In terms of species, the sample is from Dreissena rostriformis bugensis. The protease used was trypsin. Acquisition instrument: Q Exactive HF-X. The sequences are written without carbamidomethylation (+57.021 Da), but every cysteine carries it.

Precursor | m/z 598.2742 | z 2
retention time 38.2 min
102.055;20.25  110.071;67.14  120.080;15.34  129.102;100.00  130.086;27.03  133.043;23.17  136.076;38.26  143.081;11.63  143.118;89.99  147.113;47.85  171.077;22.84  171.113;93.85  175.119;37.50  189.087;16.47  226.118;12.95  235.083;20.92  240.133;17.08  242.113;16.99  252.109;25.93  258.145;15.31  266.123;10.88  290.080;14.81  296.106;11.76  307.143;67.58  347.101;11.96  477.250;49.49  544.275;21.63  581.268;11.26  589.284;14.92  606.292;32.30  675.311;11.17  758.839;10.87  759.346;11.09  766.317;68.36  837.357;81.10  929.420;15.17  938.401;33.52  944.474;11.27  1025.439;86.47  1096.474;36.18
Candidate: VASTACEGLCK (confidence 0.99)
PTMs: only the fixed ones
Intensity explained: 72%
From protein: EF-hand domain-containing protein (DPMN_184679, A0A9D4I6L5)
Neutral mass: 1194.534 Da
Stretches of unproven order: G8-L9
Annotated peaks:
102.055;20.25(imm(E))  110.071;67.14(unassigned)  120.080;15.34(unassigned)  129.102;100.00(y(1)-18)  130.086;27.03(y(1)-17)  133.043;23.17(imm(C(cam)))  136.076;38.26(unassigned)  143.081;11.63(unassigned)  143.118;89.99(a(2))  147.113;47.85(y(1))  171.077;22.84(int(ST-18))  171.113;93.85(b(2))  175.119;37.50(unassigned)  189.087;16.47(int(ST))  226.118;12.95(unassigned)  235.083;20.92(unassigned)  240.133;17.08(b(3)-18)  242.113;16.99(unassigned)  252.109;25.93(unassigned)  258.145;15.31(b(3))  266.123;10.88(unassigned)  290.080;14.81(int(CE))  296.106;11.76(unassigned)  307.143;67.58(y(2))  347.101;11.96(int(CEG))  477.250;49.49(y(4))  544.275;21.63(unassigned)  581.268;11.26(unassigned)  589.284;14.92(unassigned)  606.292;32.30(y(5))  675.311;11.17(unassigned)  758.839;10.87(unassigned)  759.346;11.09(unassigned)  766.317;68.36(y(6))  837.357;81.10(y(7))  929.420;15.17(unassigned)  938.401;33.52(y(8))  944.474;11.27(unassigned)  1025.439;86.47(y(9))  1096.474;36.18(y(10))